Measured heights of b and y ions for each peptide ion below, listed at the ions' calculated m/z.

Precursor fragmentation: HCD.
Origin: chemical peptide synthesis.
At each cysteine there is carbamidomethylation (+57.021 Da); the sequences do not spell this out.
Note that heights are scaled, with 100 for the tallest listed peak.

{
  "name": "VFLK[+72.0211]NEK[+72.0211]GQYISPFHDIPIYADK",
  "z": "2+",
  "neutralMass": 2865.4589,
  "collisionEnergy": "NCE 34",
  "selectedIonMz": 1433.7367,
  "mz": [247.14,262.14,333.18,496.24,560.34,706.38,758.40,803.43,819.46,1071.55,1315.67,1351.69,1402.70,1515.78],
  "intensity": [24,21,14,38,12,100,11,9,17,22,14,15,19,10],
  "label": ["b2","y2","y3","y4","b4","y6","y13^2+","b6","y7","y9","y11","b10","y12","y13"]
}

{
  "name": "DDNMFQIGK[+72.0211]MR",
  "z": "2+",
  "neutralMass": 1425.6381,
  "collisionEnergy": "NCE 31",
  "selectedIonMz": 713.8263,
  "mz": [175.12,231.06,306.16,345.10,402.72,476.14,476.26,506.28,541.78,563.30,623.21,676.38,751.27,804.44,864.36,921.38,951.51,1082.55,1121.49,1196.59],
  "intensity": [24,27,19,88,1,22,1,10,1,100,7,64,3,76,2,1,84,18,1,2],
  "label": ["y1","b2","y2","b3","y6^2+","b4","y7^2+","y3","y8^2+","y4","b5","y5","b6","y6","b7","b8","y7","y8","b9","y9"]
}

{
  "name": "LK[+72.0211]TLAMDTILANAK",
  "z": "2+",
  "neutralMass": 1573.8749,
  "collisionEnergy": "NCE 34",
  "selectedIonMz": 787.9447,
  "mz": [147.11,218.15,314.21,332.19,403.23,415.26,516.31,599.38,730.45,845.47,946.49,976.51,1047.55,1160.63,1261.68],
  "intensity": [27,18,100,38,44,65,45,10,22,31,5,50,65,57,98],
  "label": ["y1","y2","b2","y3","y4","b3","y5","b5","y7","y8","b8","y9","y10","y11","y12"]
}

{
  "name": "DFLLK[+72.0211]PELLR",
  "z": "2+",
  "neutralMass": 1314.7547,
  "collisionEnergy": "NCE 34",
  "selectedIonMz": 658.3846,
  "mz": [175.12,263.10,288.20,376.19,401.29,414.25,470.79,489.27,527.34,530.33,627.38,689.39,827.50,940.58,1053.67],
  "intensity": [10,49,3,29,6,6,1,3,1,2,100,1,51,46,14],
  "label": ["y1","b2","y2","b3","y3","y6^2+","y7^2+","b4","y8^2+","y4","y5","b5","y6","y7","y8"]
}

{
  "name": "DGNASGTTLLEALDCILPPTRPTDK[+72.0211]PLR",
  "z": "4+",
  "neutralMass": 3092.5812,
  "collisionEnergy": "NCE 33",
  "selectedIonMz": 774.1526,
  "mz": [173.06,175.12,287.10,288.20,358.14,385.26,450.59,585.37,603.24,626.85,675.38,731.92,788.46,817.37,898.50,930.45,936.50,1059.50,1130.53,1243.62,1358.64],
  "intensity": [1,7,2,2,1,2,8,28,1,10,100,41,14,6,3,6,2,5,7,1,1],
  "label": ["b2","y1","b3","y2","b4","y3","y11^3+","y4","b7","y10^2+","y11^2+","y12^2+","y13^2+","b9","y7","b10","y25^3+","b11","b12","b13","b14"]
}

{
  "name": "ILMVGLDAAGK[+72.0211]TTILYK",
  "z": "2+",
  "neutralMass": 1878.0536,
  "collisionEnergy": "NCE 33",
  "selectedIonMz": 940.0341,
  "mz": [147.11,227.18,310.18,358.22,423.26,498.29,514.31,536.34,637.39,738.44,761.43,938.56,995.58,1066.61,1137.65,1252.68,1365.76,1422.78,1521.85,1652.89],
  "intensity": [15,100,14,23,18,3,6,8,9,16,19,3,23,19,13,23,6,27,5,3],
  "label": ["y1","b2","y2","b3","y3","y8^2+","b5","y4","y5","y6","y14^2+","y7","y8","y9","y10","y11","y12","y13","y14","y15"]
}

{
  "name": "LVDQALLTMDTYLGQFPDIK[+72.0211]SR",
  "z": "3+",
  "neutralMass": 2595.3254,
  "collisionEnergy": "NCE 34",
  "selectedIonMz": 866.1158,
  "mz": [175.12,213.16,262.15,328.19,394.22,462.27,467.75,527.28,575.35,640.37,690.38,753.45,787.43,934.50,1062.56,1100.57,1119.58,1232.66],
  "intensity": [33,10,10,5,19,6,10,15,38,9,16,8,100,32,14,5,56,13],
  "label": ["y1","b2","y2","b3","y6^2+","y3","y7^2+","b5","y4","b6","y5","b7","y6","y7","y8","b10","y9","y10"]
}

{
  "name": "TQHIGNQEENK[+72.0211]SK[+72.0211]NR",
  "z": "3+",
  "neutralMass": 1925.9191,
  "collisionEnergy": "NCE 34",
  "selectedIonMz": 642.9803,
  "mz": [175.12,230.11,245.14,288.66,289.16,326.16,367.17,388.72,390.19,445.74,454.71,480.26,489.28,537.28,576.31,651.32,719.83,724.34,776.43,779.38,849.41,890.47,908.42,1019.51,1037.46,1148.55,1151.51,1447.68],
  "intensity": [18,6,1,3,24,6,34,5,7,2,4,15,31,5,100,14,1,2,33,16,2,47,12,28,6,8,11,2],
  "label": ["y1","b2","y3^2+","y4^2+","y2","b6^2+","b3","y5^2+","b7^2+","y6^2+","b8^2+","b4","y3","b5","y4","b6","b12^2+","y11^2+","y5","b7","y13^2+","y6","b8","y7","b9","y8","b10","y11"]
}

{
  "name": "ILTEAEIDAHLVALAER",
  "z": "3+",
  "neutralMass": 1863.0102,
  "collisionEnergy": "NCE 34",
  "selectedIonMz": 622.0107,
  "mz": [175.12,227.18,304.16,328.22,375.20,454.77,457.27,488.28,490.29,547.80,559.32,604.34,658.39,668.86,704.38,768.90,771.47,819.43,875.97,885.46,908.53,979.57,1093.55,1094.60,1207.68,1336.72,1376.74,1407.76,1536.80],
  "intensity": [28,57,6,9,18,23,2,20,19,17,69,33,95,24,69,24,97,79,13,2,77,52,2,100,42,22,1,17,2],
  "label": ["y1","b2","y2","b3","y3","y8^2+","b4","y4","y9^2+","y10^2+","y5","y11^2+","y6","y12^2+","y13^2+","y14^2+","y7","y15^2+","y16^2+","b8","y8","y9","b10","y10","y11","y12","b13","y13","y14"]
}

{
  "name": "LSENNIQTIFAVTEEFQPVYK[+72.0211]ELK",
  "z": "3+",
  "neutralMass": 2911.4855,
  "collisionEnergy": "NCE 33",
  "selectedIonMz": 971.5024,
  "mz": [147.11,201.12,260.20,330.17,389.24,444.21,474.77,558.25,589.36,671.34,752.42,799.39,900.44,948.54,1013.53,1076.60,1223.67,1231.63,1352.71,1481.75,1582.80],
  "intensity": [17,10,8,13,8,6,7,12,18,12,24,7,7,100,8,5,15,5,9,7,10],
  "label": ["y1","b2","y2","b3","y3","b4","y7^2+","b5","y4","b6","y5","b7","b8","y7","b9","y8","y9","b11","y10","y11","y12"]
}

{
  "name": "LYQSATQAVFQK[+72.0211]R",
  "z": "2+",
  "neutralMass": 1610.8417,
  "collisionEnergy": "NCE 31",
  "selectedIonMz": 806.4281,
  "mz": [175.12,277.15,375.24,503.29,563.28,650.36,668.35,749.43,820.47,863.43,948.53,1049.57,1120.61,1207.64,1237.62,1335.70,1498.76],
  "intensity": [100,9,13,13,6,27,20,29,25,6,10,21,20,17,4,4,1],
  "label": ["y1","b2","y2","y3","b5","y4","y11^2+","y5","y6","b8","y7","y8","y9","y10","b11","y11","y12"]
}

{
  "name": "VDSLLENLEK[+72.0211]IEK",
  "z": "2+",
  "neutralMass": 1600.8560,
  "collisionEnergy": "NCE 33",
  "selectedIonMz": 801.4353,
  "mz": [147.11,215.10,276.16,302.13,389.24,415.22,528.30,589.36,657.35,718.40,771.39,831.48,884.47,945.53,1074.57,1187.65,1300.74,1387.77,1502.79],
  "intensity": [18,58,18,76,25,15,5,41,3,33,3,25,2,59,100,70,7,8,5],
  "label": ["y1","b2","y2","b3","y3","b4","b5","y4","b6","y5","b7","y6","b8","y7","y8","y9","y10","y11","y12"]
}